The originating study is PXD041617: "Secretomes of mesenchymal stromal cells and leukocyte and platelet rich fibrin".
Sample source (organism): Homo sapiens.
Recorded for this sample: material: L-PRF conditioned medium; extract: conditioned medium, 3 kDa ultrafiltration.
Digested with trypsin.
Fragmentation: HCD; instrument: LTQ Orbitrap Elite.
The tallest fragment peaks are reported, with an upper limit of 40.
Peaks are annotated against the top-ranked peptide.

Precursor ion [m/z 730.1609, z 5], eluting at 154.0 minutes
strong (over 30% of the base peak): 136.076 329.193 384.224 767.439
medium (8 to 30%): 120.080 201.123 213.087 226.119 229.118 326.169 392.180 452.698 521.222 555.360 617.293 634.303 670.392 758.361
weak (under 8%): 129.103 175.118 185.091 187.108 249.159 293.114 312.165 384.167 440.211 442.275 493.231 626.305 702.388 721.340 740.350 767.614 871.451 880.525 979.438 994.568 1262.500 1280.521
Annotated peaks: {"immonium Y": 136.076, "y1": 175.118, "internal PS": 185.091, "internal SV": 187.108, "a2": 201.123, "internal PD": 213.087, "internal PQ": 226.119, "b2": 229.118, "internal EY": 293.114, "y3-NH3": 312.165, "internal DLP": 326.169, "y3": 329.193, "y7++": 384.224, "b3": 392.180, "internal NIPD": 440.211, "y4": 442.275, "a4": 493.231, "b4": 521.222, "y5": 555.360, "internal PQYLD": 617.293, "b5": 634.303, "y6": 670.392, "b6": 721.340, "y7": 767.439, "y8": 880.525, "y9": 994.568, "b11-H2O": 1262.500, "b11": 1280.521}
Peptide: VEYELSEEGDEPQYLDLPSTATSVNIPDLLPGR - 90%
Molecular formula: C160H248N38O59; Error: +2.9 ppm; Matched intensity: 85%; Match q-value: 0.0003; Protein match: Fibronectin (FN1, P02751); Location: 752-784